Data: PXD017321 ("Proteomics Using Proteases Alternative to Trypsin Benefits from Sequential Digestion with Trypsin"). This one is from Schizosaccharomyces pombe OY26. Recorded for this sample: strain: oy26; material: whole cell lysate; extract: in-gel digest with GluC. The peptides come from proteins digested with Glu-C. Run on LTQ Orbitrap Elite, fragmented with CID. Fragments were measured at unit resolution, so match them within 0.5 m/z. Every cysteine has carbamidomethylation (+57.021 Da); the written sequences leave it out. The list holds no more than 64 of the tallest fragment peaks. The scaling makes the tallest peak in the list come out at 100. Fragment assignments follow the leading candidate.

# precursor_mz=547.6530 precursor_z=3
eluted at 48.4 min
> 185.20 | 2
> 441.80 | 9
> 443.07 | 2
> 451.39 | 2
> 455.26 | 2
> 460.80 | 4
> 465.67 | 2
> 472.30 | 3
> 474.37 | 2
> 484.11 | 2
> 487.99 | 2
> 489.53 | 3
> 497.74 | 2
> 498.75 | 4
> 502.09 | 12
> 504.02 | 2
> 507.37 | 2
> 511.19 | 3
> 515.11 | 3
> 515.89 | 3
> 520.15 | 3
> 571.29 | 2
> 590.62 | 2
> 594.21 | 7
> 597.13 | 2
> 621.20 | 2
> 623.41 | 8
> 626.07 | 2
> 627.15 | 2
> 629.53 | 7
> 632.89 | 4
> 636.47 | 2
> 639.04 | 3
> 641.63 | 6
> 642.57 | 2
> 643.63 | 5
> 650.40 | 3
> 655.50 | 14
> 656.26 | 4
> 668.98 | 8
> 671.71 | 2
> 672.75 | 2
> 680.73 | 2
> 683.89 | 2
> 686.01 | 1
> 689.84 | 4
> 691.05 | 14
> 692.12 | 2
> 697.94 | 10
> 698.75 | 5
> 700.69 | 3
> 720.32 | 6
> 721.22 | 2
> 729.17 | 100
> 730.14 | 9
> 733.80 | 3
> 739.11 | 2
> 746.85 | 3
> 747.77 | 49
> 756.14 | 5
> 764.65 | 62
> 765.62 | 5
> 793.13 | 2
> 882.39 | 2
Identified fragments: b2 (185.20); y11++ (643.63); b13++ (697.94); y13++ (729.17); b14++ (747.77); y14++ (764.65)
Putative peptide: IAGNVSARKRVEIVE
Match confidence: high, 99%
Modifications: none; Elemental formula: C70H125N23O22; Error: +0.1 ppm; Cleavages seen: 5 of 14; From protein: Large ribosomal subunit protein eL32A (rpl3202, P79015); Order taken from the database: G3-N4, V5-I13